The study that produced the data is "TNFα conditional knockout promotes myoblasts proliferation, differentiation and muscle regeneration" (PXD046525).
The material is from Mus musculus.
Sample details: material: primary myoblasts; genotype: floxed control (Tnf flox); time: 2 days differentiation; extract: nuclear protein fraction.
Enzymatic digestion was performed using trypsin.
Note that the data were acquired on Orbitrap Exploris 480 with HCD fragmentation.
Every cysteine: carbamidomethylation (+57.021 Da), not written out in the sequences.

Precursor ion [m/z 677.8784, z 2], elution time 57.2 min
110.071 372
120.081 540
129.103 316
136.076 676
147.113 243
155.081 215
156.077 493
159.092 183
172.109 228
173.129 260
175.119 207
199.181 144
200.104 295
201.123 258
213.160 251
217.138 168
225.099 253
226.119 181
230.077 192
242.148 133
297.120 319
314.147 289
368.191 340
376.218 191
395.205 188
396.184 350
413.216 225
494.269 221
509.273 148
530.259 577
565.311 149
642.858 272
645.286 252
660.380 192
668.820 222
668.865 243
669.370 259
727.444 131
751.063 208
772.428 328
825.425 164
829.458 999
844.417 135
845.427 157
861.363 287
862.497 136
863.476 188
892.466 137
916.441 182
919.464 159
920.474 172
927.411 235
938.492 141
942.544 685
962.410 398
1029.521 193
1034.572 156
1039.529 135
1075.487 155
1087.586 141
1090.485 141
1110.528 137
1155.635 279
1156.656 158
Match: QANVIGPWIQTK (confidence 99%)
PTMs: none | Chemical formula: C62H99N17O17 | Theoretical neutral mass: 1353.7405 Da | Bond coverage: 7 of 11 | From protein: Alpha-actinin-1 (Actn1, Q7TPR4) | Protein positions: 638-649 | Termini: one end was not made by the enzyme | Order not shown by the fragments: Q1-A2, P7-I9, Q10-T11
Ion assignments:
- y1, 147.113
- y3, 376.218
- y6, 772.428
- y7, 829.458
- y8, 942.544
- b2, 200.104
- b3, 314.147
- b4, 413.216
- y1-H2O, 129.103
- b3-NH3, 297.120
- b4-H2O, 395.205
- b4-NH3, 396.184
- b5-NH3, 509.273
- b6-H2O, 565.311
- a2, 172.109
- precursor-H2O^2, 668.865
- precursor-NH3^2, 669.370
- imm. W, 159.092